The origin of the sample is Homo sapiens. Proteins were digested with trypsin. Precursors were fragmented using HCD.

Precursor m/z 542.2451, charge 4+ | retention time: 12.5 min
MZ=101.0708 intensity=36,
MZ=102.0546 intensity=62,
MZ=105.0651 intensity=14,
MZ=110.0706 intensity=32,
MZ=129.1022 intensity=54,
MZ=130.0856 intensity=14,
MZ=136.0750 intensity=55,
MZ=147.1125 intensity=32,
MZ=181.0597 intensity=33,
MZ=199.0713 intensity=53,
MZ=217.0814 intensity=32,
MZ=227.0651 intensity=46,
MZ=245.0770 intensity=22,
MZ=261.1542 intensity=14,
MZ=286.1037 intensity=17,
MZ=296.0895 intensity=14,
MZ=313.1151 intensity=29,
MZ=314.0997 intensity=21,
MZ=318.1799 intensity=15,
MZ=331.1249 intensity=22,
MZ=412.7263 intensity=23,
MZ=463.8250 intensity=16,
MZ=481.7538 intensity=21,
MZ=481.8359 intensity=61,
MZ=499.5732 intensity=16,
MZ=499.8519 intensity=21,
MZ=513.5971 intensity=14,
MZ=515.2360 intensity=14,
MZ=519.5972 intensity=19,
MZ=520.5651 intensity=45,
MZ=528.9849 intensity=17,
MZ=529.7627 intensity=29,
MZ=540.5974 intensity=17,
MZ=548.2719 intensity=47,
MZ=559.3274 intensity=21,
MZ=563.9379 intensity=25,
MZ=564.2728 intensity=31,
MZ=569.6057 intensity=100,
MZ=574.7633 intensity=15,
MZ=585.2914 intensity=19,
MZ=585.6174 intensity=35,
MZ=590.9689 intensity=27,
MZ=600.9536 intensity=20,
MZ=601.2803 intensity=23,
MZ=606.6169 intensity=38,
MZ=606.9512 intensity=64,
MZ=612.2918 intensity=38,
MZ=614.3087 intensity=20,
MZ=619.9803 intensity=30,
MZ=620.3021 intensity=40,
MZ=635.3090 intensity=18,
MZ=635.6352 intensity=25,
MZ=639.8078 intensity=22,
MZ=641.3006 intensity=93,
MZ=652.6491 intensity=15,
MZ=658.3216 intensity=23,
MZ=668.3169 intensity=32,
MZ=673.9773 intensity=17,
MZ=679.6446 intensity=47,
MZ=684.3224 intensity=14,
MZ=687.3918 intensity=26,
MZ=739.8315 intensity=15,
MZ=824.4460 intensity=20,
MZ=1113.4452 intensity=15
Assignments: 569.6057 = y15(3+) | 641.3006 = y17(3+) | 102.0546 = a1 | 136.0750 = imm(Y) | 129.1022 = y1-H2O | 679.6446 = y18(3+) | 227.0651 = b2-H2O | 612.2918 = y16(3+) | 101.0708 = imm(Q) | 217.0814 = a2 | 147.1125 = y1 | 110.0706 = imm(H) | 668.3169 = y12(2+) | 313.1151 = internal DSQ-H2O | 529.7627 = y9(2+) | 687.3918 = y6 | 412.7263 = y7(2+) | 245.0770 = b2 | 639.8078 = y11(2+) | 331.1249 = internal DSQ | 314.0997 = b3-H2O | 559.3274 = y5 | 824.4460 = y7 | 540.5974 = y14(3+) | 318.1799 = y3 | 130.0856 = y1-NH3 | 261.1542 = y2
Proposed sequence: EDSQSRQGGYSM(ox)HQLQGNK
Estimated confidence: confident, 99%
Bond coverage: 14 of 18; Measured neutral mass: 2164.951 Da; Residues whose order the peaks leave open: R6-Q7, G9-Y10, S11-M12, L15-Q16